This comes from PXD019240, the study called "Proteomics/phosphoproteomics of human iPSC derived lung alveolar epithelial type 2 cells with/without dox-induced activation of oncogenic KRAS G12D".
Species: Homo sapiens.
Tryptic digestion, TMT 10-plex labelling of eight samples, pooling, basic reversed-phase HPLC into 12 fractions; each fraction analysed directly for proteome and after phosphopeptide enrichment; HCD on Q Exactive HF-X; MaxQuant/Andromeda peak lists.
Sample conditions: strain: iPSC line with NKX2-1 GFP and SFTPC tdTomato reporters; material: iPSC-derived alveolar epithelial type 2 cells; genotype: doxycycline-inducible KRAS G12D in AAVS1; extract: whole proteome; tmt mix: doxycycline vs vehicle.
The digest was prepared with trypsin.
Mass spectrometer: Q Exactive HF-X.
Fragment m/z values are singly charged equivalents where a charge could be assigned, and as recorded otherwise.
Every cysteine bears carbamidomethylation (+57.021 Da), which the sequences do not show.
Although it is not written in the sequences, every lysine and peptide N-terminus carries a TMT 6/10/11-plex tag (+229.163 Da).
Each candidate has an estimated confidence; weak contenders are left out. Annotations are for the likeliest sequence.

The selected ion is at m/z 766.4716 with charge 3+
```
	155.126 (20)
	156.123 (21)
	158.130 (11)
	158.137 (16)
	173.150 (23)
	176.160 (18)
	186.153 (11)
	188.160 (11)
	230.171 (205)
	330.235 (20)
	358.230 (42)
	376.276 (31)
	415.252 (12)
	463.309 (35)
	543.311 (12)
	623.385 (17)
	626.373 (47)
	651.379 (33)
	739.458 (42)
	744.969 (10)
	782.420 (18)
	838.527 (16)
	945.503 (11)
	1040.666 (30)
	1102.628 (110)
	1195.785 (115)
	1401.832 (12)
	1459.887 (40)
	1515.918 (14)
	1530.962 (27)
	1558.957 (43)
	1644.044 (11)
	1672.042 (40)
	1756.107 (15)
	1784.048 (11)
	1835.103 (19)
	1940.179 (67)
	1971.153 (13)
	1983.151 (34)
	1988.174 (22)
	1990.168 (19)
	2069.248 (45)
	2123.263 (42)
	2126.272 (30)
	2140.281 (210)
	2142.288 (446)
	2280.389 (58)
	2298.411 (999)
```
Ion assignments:
y_1: 376.276
y_2: 463.309
y_3: 626.373
y_4: 739.458
y_5: 838.527
y_6: 1195.785
y_11: 1940.179
b_1: 358.230
b_2: 415.252
b_3: 543.311
b_6: 1102.628
b_7: 1459.887
b_8: 1558.957
b_9: 1672.042
b_10: 1835.103
a_1: 330.235
a_8: 1530.962
a_9: 1644.044
cleaved tag: 230.171
Best candidate: QGQSKDKVIYSK
Assignment confidence: confident, 99%
Other contenders: n/a
Mods: only the fixed ones
Calculated mass: 2296.3926 Da
Error: +0.2 ppm
Bonds covered: 9 of 11
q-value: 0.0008
Neutral mass: 2296.393 Da